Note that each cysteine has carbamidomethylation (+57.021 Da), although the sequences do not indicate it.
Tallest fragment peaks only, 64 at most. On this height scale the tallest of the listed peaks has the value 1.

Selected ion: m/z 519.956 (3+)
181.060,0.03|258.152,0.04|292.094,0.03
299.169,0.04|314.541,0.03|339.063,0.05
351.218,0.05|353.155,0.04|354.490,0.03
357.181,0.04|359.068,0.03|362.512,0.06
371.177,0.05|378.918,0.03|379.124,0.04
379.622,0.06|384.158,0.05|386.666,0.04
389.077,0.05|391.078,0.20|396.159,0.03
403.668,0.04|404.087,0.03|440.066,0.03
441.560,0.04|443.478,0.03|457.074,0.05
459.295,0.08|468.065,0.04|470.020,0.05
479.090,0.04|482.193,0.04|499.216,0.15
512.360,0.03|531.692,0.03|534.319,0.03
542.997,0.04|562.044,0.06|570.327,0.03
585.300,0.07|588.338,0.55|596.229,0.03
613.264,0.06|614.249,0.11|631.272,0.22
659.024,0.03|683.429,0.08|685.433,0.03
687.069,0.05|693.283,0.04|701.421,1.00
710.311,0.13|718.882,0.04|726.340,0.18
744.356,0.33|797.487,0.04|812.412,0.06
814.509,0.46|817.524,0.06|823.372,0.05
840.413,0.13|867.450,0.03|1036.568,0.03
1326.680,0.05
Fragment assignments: y6++ (351.218), int(ENL) (357.181), y4 (459.295), b5-H2O (499.216), y5-H2O (570.327), y5 (588.338), b6-H2O (613.264), b6-NH3 (614.249), b6 (631.272), y6 (701.421), b7-H2O (726.340), b7 (744.356), y7-NH3 (797.487), y7 (814.509), b8-NH3 (840.413)
Assignment: NTATENLLIEALQK
Reliability: fairly confident, 90%
Alternative assignments: none found
Monoisotopic mass: 1556.8410 Da
Intensity explained: 60%
Bonds covered: 5 of 13

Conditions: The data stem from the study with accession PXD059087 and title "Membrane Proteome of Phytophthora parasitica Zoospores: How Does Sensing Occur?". Species: Phytophthora nicotianae. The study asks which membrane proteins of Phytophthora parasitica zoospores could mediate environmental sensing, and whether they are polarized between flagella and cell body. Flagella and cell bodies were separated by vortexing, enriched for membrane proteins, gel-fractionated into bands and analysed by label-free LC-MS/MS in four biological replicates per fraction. Experimental condition: material: zoospore flagella membrane fraction; time: zoospore stage; medium: V8 liquid medium, then 2% water agar for 7 days, zoospores released in water; extract: membrane-enriched (Mem-PER), SDS-PAGE gel band in-gel tryptic digest. Digest: trypsin. The spectra were recorded on timsTOF Pro.